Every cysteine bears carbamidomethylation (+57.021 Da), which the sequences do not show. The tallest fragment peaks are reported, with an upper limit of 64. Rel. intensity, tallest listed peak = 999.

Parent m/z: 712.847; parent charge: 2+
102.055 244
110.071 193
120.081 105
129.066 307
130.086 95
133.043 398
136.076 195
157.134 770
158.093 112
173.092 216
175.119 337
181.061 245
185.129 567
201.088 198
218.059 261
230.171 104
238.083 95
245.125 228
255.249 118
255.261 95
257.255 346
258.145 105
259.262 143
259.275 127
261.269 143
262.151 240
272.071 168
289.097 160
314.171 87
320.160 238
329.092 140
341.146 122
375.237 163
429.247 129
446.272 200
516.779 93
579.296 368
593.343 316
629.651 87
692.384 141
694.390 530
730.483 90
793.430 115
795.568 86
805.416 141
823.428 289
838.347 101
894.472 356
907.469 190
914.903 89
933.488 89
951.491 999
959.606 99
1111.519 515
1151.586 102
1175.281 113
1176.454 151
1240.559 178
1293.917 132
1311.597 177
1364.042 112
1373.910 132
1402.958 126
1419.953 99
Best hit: LAECGAETFALSR
Probability correct: 0.98
Modifications: only the fixed ones; Elemental formula: C60H97N17O21S; Calculated mass: 1423.6766 Da; Bond coverage: 12 of 12; Order not shown by the fragments: none
Peak identities: 175.12 (y1); 262.15 (y2); 375.24 (y3); 446.27 (y4); 593.34 (y5); 694.39 (y6); 823.43 (y7); 894.47 (y8); 951.49 (y9); 1111.52 (y10); 1240.56 (y11); 1311.60 (y12); 185.13 (b2); 314.17 (b3); 158.09 (y1-NH3); 245.13 (y2-NH3); 429.25 (y4-NH3); 805.42 (y7-H2O); 933.49 (y9-H2O); 157.13 (a2); 129.07 (internal GA); 173.09 (internal AE-CO); 201.09 (internal AE); 218.06 (internal CG); 289.10 (internal CGA); 320.16 (internal TFA); 102.06 (E immonium); 120.08 (F immonium); 133.04 (C(cam) immonium)

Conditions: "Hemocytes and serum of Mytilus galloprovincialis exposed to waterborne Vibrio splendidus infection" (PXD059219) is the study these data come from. Biological source: Mytilus galloprovincialis. Conditions of this sample: run type: fraction series; material: hemocytes; tmt mix: 5 control and 5 Vibrio splendidus infected pools; fraction: high pH fraction 2. Protease: trypsin. The peptides were measured on LTQ Orbitrap Elite.